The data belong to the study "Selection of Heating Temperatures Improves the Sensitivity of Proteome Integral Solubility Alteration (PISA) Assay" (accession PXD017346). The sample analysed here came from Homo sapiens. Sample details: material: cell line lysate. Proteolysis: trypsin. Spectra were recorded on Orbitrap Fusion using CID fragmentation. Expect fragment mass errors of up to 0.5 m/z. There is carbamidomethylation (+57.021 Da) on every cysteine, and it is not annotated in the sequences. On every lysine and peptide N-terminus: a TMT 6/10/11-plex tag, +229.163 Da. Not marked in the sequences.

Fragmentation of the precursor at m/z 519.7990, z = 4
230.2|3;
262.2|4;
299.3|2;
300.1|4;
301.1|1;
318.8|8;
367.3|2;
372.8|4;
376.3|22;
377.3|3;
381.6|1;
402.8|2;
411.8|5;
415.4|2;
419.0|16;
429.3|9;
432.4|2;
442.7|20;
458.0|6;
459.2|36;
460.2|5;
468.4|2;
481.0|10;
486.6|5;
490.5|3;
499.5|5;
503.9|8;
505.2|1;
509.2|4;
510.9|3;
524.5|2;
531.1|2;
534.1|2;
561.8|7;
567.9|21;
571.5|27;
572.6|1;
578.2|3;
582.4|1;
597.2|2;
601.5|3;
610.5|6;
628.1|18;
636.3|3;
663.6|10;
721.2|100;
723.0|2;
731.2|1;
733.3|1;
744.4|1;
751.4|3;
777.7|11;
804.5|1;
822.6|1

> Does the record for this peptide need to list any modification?
Yes. Modification list: oxidation on M14.

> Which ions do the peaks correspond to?
y2^2 (262.2), y3^2 (318.8), b4^2 (372.8), y1 (376.3), y1 M+1 (377.3), y5^2 (411.8), b5^2 (429.3), b6^2 (458.0), b7^2 (486.6), b9^2 (571.5), y10^2 (610.5), b10^2 (628.1), y3 (636.3), b11^2 (663.6), b12^2 (721.2), y4 (751.4), b13^2 (777.7)

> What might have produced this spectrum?
HMVFLGGAVLADIM[Oxidation]K
Chance of being right: 0.99
Alternatives: none

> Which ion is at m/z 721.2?
At m/z 721.2 the ion is b12^2, which denotes the first 12 residues (HMVFLGGAVLAD), charge 2+.

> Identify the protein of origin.
Actin-related protein 2 (ACTR2, P61160), residues 352 to 366.